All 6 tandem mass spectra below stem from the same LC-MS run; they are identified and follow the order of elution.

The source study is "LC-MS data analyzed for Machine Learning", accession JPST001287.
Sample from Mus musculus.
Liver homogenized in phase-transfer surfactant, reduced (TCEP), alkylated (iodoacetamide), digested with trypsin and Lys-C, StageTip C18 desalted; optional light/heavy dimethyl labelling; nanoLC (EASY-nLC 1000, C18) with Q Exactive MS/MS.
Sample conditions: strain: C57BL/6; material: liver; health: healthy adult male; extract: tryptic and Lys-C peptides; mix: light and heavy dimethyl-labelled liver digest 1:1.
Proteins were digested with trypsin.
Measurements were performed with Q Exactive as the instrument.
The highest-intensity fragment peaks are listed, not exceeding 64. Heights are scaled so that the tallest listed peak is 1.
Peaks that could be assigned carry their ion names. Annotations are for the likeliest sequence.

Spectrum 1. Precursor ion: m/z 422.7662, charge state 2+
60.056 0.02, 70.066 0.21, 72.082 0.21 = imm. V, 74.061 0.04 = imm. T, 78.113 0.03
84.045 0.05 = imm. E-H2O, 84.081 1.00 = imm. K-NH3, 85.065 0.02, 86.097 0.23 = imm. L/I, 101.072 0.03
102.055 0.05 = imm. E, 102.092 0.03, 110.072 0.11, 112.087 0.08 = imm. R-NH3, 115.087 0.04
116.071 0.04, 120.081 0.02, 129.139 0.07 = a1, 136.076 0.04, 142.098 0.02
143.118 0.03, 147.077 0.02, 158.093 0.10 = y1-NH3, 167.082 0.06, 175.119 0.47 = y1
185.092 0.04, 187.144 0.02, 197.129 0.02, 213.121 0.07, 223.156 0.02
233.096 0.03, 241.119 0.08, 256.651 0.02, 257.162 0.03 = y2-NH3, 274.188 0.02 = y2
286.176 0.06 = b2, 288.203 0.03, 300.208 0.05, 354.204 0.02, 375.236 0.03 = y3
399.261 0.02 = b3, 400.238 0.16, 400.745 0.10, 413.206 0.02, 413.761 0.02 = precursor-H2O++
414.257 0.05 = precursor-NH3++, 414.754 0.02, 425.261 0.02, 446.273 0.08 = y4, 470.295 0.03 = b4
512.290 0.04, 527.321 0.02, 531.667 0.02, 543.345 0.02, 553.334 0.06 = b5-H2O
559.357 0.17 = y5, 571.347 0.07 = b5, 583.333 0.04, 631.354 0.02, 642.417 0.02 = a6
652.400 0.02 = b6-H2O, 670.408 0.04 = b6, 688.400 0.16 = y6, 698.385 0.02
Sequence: [Dimethyl]-KELATVR - 85%
PTMs: dimethylation on the N-terminus; Formula: C37H69N11O11

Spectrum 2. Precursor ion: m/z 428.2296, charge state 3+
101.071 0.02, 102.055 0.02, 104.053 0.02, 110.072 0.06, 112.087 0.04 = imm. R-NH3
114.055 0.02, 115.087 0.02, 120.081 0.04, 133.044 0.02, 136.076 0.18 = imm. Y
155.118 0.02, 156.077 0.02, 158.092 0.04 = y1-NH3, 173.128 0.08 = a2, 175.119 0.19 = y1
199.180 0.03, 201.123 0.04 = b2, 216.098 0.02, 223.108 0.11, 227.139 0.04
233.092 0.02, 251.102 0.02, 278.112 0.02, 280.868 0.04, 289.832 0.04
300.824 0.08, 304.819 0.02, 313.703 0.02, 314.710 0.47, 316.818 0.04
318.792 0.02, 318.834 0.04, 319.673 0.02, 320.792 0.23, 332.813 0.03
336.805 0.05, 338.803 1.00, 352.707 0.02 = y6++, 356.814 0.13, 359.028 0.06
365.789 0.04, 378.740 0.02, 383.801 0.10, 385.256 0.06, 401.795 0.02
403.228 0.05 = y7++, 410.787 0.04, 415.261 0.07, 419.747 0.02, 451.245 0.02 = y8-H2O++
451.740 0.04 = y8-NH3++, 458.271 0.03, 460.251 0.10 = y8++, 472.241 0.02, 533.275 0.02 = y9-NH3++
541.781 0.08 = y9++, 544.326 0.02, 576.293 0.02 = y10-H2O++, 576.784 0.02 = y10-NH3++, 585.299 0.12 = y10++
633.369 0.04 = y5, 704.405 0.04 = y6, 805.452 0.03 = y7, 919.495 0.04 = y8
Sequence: LSYNTASNK[Dimethyl]TR - 85%
PTMs: dimethylation on K9; Formula: C54H91N17O19

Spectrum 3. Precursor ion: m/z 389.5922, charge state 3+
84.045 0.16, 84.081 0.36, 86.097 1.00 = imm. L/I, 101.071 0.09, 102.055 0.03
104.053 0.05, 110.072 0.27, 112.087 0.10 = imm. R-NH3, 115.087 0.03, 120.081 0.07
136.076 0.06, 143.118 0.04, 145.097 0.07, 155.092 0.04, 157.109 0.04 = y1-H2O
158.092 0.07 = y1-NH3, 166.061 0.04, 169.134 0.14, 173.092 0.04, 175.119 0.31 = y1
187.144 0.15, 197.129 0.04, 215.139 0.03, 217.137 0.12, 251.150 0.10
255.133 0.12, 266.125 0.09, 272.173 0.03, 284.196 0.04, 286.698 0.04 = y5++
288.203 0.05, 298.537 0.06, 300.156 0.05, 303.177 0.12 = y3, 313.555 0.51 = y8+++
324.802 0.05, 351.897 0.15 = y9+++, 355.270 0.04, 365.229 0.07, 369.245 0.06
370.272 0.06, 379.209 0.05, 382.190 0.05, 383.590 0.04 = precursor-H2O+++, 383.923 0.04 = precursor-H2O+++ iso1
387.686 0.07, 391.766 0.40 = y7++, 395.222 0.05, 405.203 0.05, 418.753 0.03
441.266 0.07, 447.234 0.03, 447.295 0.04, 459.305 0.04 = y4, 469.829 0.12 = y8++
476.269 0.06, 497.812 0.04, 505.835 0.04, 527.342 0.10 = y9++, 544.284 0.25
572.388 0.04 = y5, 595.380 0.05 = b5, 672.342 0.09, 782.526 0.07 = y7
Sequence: IDK[Dimethyl]PILK[Dimethyl]AGR - 90%
PTMs: dimethylation on K3 and dimethylation on K7; Formula: C54H99N15O13

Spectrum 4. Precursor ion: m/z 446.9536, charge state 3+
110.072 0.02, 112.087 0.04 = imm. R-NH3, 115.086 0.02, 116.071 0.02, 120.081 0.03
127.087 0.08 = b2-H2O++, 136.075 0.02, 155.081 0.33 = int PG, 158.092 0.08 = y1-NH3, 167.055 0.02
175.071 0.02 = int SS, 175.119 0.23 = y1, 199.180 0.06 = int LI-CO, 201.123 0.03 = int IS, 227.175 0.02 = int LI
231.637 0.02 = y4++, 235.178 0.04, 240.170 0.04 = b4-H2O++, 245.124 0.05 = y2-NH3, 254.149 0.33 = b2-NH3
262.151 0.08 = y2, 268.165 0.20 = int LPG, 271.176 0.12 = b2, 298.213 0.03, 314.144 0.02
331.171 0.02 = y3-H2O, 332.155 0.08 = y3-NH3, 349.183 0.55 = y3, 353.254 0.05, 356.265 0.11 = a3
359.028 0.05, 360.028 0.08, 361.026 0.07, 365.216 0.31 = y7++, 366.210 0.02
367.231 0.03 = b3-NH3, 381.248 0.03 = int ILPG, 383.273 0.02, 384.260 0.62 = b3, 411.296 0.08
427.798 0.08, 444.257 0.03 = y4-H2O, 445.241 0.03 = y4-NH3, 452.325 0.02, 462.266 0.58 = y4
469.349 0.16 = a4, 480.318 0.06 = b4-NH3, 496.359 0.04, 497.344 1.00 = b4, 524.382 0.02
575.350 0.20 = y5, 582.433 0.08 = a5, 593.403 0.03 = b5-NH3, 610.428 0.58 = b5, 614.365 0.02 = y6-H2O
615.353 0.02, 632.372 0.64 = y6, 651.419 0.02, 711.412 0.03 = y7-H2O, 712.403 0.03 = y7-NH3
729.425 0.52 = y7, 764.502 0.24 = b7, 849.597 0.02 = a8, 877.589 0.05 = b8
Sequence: NK[Dimethyl]LILPGLISSR - 90%
PTMs: dimethylation on K2; Formula: C61H111N17O16

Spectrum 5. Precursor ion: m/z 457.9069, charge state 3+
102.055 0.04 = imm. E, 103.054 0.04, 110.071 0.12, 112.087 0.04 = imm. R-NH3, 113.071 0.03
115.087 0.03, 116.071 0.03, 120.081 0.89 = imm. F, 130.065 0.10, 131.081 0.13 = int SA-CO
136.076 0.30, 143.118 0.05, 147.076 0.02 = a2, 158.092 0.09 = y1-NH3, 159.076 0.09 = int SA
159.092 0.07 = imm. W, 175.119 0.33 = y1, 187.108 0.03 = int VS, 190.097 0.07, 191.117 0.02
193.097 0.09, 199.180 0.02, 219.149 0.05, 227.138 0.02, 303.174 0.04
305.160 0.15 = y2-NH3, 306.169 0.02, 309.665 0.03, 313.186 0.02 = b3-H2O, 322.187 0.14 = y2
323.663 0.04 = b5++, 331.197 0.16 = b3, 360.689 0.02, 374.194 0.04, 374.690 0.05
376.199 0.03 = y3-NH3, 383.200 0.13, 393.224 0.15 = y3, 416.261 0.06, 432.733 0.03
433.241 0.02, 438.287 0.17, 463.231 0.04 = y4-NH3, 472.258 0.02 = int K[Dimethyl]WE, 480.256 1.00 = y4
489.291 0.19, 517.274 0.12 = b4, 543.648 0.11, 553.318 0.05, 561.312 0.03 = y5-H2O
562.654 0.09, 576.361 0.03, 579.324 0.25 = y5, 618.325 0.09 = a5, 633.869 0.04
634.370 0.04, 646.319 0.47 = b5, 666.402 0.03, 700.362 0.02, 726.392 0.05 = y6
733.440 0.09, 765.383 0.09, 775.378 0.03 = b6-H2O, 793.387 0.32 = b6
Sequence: SSK[Dimethyl]WEFVSAFR - 85%
PTMs: dimethylation on K3; Formula: C65H94N16O17

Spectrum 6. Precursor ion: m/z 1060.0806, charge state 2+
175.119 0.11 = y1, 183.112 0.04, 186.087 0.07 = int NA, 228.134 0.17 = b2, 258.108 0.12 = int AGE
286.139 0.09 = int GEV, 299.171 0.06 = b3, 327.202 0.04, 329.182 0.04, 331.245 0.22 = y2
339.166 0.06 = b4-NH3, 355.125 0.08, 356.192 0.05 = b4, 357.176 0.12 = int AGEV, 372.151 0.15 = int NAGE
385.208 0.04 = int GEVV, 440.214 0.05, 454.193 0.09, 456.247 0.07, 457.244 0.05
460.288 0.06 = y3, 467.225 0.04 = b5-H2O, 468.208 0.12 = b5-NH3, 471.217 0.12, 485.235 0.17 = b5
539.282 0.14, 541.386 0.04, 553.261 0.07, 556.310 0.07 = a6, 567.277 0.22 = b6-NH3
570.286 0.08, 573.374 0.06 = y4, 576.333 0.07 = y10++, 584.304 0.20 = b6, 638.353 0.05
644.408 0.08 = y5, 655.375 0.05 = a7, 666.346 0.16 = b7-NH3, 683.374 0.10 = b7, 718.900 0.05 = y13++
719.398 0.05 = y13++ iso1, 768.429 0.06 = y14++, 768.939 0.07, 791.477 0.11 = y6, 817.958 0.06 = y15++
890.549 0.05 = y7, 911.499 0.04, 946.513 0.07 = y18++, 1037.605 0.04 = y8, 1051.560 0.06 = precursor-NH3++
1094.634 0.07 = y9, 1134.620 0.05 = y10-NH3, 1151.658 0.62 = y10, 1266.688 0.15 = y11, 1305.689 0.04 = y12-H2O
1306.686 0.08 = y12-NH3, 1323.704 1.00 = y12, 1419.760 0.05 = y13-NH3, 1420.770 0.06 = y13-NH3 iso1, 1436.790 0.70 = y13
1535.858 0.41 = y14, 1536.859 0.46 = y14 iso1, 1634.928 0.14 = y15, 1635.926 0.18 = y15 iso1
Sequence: LNAGEVVIGDGGFVFALEK[Dimethyl]R - 90%
PTMs: dimethylation on K19; Formula: C97H155N25O28